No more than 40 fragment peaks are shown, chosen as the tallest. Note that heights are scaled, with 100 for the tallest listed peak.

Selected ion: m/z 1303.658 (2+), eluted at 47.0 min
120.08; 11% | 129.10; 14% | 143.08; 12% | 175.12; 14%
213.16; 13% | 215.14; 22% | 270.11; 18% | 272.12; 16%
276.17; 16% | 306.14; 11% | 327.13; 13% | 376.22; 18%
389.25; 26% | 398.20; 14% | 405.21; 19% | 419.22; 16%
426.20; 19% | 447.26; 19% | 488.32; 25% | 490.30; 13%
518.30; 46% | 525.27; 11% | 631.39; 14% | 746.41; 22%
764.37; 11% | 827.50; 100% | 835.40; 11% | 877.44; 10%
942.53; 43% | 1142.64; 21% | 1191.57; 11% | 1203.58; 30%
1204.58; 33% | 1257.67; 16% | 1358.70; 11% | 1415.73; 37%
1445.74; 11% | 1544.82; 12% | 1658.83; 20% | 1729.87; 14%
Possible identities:
1) IVYAAIDMANEGTDSIDPLEVITR (firm)
Formula: C113H184N28O40S
Intensity explained: 69%
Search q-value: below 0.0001
Interpreted peaks:
| m/z | ion |
|---|---|
| 827.50 | y7 |
| 518.30 | b5 |
| 942.53 | y8 |
| 1415.73 | y13 |
| 389.25 | y3 |
| 488.32 | y4 |
| 746.41 | b7 |
| 215.14 | int(IT) |
| 1142.64 | y10 |
| 1658.83 | y15 |
| 405.21 | int(VYAA) |
| 447.26 | b4 |
| 376.22 | b3 |
| 276.17 | y2 |
| 1257.67 | y11 |
| 1729.87 | y16 |
| 175.12 | y1 |
| 631.39 | b6 |
| 213.16 | b2 |
| 490.30 | a5 |
| 143.08 | int(AA) |
| 306.14 | int(YAA) |
| 1191.57 | b11 |
| 877.44 | b8 |

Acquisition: Sample: Akkermansia muciniphila ATCC BAA-835. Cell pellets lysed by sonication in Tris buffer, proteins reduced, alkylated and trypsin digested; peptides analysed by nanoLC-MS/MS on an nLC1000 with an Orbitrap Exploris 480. Sample conditions: strain: MucT (ATCC BAA-835); material: cells; medium: basal medium; treatment: vehicle control; time: 21 h. Protein cleavage by trypsin. Setup: Orbitrap Exploris 480, HCD.